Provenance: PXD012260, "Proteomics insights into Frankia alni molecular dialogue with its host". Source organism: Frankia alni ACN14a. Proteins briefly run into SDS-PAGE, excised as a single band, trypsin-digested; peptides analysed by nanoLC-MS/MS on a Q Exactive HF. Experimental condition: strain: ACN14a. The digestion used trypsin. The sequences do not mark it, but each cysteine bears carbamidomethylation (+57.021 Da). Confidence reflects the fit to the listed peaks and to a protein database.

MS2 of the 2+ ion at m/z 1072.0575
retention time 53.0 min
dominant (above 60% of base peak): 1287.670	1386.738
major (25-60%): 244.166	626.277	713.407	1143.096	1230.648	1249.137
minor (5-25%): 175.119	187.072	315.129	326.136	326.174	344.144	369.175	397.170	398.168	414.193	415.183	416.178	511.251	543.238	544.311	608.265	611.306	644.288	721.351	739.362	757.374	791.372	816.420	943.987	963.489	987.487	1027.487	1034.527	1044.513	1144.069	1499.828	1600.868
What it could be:
1. EVDAQTIVGPVAFGSQSNVPK (99%)
Modified residues: none
Backbone bonds with an ion: 12 of 20
Protein: ABC transporter substrate-binding protein (FRAAL1144, Q0RRL1)
Protein positions: 343-363
Interpreted peaks: 187.072 int(DA), 244.166 y2, 315.129 int(DAQ), 326.136 b3-H2O, 344.144 b3, 397.170 b4-H2O, 415.183 b4, 416.178 int(DAQT), 543.238 b5, 544.311 y5, 626.277 b6-H2O, 644.288 b6, 739.362 b7-H2O, 757.374 b7, 816.420 y8, 963.489 y9, 1034.527 y10, 1230.648 y12, 1287.670 y13, 1386.738 y14, 1499.828 y15, 1600.868 y16